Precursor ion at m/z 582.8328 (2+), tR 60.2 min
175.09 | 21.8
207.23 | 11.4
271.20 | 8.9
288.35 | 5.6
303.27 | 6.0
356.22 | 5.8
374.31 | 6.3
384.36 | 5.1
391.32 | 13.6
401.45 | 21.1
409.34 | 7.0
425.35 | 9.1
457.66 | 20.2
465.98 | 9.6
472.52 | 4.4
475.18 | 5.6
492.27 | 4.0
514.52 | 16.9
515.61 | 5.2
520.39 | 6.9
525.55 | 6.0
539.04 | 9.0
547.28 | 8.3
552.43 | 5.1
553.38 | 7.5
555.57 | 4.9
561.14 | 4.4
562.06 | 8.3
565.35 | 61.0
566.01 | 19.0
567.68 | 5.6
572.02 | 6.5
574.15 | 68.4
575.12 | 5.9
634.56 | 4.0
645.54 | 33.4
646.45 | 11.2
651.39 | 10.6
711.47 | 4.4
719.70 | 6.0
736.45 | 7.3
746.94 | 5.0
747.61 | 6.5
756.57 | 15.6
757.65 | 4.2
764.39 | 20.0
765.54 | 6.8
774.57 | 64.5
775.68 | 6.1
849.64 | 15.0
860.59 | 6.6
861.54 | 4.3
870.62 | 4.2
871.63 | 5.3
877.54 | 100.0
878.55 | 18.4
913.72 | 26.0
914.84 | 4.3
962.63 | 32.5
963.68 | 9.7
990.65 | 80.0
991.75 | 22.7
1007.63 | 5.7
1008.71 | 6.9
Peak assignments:
175.09 → y1 +R
288.35 → y2 +I
401.45 → y3 +L
514.52 → y4 +L
645.54 → y5 +M
774.57 → y6 +E
465.98 → y7^2 +R
391.32 → b3 +AYR
520.39 → b4 +E
651.39 → b5 +M
764.39 → b6 +L
877.54 → b7 +L
990.65 → b8 +I
271.20 → y2-NH3
384.36 → y3-NH3
756.57 → y6-H2O
913.72 → y7-NH3
374.31 → b3-NH3
860.59 → b7-NH3
207.23 → a2
736.45 → a6
962.63 → a8
574.15 → prec-H2O^2
515.61 → y4 13C
646.45 → y5 13C
757.65 → y6-H2O 13C
765.54 → b6 13C
775.68 → y6 13C
861.54 → b7-NH3 13C
878.55 → b7 13C
914.84 → y7-NH3 13C
991.75 → b8 13C
Peptide call: AYREMLLIR - 99%
PTMs: none
Chemical formula: C52H89N15O13S
Calculated monoisotopic mass: 1163.6485 Da
Intensity explained: 70%
Cleavages seen: 7 of 8
Protein: Pyruvate dehydrogenase E1 component subunit alpha (pdhA, A0A8G2MUE2)
Protein positions: 39-47
Neutral mass: 1163.651 Da

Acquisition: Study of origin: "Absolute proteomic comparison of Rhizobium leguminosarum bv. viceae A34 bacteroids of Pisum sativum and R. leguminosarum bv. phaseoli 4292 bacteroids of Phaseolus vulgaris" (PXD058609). Experimental condition: material: root nodule bacteroids. Protease: trypsin. Which instrument and fragmentation? LTQ Orbitrap and CID. Low-resolution MS/MS; allow 0.5 m/z on fragment masses.